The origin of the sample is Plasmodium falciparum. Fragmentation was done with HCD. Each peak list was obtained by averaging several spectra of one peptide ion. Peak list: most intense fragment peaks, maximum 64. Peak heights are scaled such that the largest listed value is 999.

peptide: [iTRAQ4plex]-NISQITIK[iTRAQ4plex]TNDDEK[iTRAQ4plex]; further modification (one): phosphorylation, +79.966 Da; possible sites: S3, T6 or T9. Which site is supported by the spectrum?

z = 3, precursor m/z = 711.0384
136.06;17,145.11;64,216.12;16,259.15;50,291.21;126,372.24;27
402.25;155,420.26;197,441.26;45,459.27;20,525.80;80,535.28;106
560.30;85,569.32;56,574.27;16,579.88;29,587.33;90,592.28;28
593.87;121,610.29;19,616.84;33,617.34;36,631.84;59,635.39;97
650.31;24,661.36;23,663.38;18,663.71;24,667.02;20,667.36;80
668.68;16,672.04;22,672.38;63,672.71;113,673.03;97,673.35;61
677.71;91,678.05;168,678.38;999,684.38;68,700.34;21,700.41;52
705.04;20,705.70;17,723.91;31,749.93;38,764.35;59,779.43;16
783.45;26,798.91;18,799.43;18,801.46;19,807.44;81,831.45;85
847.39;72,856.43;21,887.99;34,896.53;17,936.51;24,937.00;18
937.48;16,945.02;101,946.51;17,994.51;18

Result: site T9, [iTRAQ4plex]-NISQITIK[iTRAQ4plex]T[Phospho]NDDEK[iTRAQ4plex]. Compatible with b8++ at 593.87 and b6 at 801.46: T9. Not compatible: T6. b4 at 587.33, b8++ at 593.87 and b5 at 700.41: consistent with T9, not with S3.

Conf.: secure, 99%
Annotation:
145.11 tag ion
259.15 b1
291.21 y1
372.24 b2
402.25 y2-H2O
420.26 y2
441.26 b3-H2O
459.27 b3
535.28 y3
560.30 y7-H3PO4++
569.32 b4-H2O
587.33 b4
593.87 b8++
616.84 y8-H3PO4++
617.34 y8-H3PO4++ 13C
635.39 b9-H3PO4++
650.31 y4
667.36 y9-H3PO4++
678.38 parent-H3PO4+++
684.38 b9++
700.41 b5
705.04 parent-H2O+++
723.91 y10-H3PO4++
749.93 b11-H3PO4++
764.35 y5
783.45 b6-H2O
798.91 b11++
799.43 b11++ 13C
801.46 b6
807.44 b12-H3PO4++
831.45 y12-H3PO4++
847.39 y6-H3PO4
856.43 b12++
887.99 y13-H3PO4++
896.53 b7-H2O